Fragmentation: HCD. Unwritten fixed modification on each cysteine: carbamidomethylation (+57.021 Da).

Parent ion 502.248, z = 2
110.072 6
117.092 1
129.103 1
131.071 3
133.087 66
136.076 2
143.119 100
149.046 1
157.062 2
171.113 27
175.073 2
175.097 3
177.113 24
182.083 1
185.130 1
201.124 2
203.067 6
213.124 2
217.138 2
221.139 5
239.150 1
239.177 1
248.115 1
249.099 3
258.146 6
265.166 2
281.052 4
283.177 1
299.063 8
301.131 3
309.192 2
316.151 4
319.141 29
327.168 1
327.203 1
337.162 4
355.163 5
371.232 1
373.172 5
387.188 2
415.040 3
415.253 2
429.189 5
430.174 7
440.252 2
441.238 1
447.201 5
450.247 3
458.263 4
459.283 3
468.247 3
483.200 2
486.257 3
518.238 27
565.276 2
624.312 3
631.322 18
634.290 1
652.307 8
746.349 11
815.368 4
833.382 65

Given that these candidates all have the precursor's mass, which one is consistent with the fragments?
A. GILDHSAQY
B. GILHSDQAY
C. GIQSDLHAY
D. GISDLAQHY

Final answer: D, GISDLAQHY.

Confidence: confident, 99%
Fragment ions: y1 (182.083), y2 (319.141), y3 (447.201), y4 (518.238), y5 (631.322), y6 (746.349), y7 (833.382), b2 (171.113), b3 (258.146), b4 (373.172), b5 (486.257), y2-18 (301.131), y3-18 (429.189), y3-17 (430.174), y7-18 (815.368), b4-18 (355.163), b5-18 (468.247), a2 (143.119), a5 (458.263), int. SD-28 (175.073), int. LA (185.130), int. IS (201.124), int. SD (203.067), int. ISD (316.151), int. AQH (337.162), int. SDLA (387.188), int. LAQH (450.247), imm H (110.072), imm Y (136.076)